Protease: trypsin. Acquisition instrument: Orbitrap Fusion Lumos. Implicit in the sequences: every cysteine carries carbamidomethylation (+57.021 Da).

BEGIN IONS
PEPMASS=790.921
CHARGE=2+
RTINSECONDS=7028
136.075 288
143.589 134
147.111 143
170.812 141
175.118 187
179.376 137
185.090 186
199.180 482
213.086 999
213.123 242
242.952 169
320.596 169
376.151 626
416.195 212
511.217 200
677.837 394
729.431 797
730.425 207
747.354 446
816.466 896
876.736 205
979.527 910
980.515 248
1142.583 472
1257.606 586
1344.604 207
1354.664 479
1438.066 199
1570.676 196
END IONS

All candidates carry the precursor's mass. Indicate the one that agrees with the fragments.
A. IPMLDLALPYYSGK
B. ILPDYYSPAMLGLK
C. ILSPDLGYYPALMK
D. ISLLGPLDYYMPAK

ILPDYYSPAMLGLK, listed as B. In terms of matched b and y ions, the counts are 1 for A, 8 for B, 3 for C and 1 for D.

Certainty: 99%
Matched peaks:
136.075  Y immonium
147.111  y1
185.090  int SP
199.180  a2
213.086  int PD
376.151  int PDY
511.217  int YYSP
677.837  y12²⁺
729.431  y7
816.466  y8
979.527  y9
1142.583  y10
1257.606  y11
1354.664  y12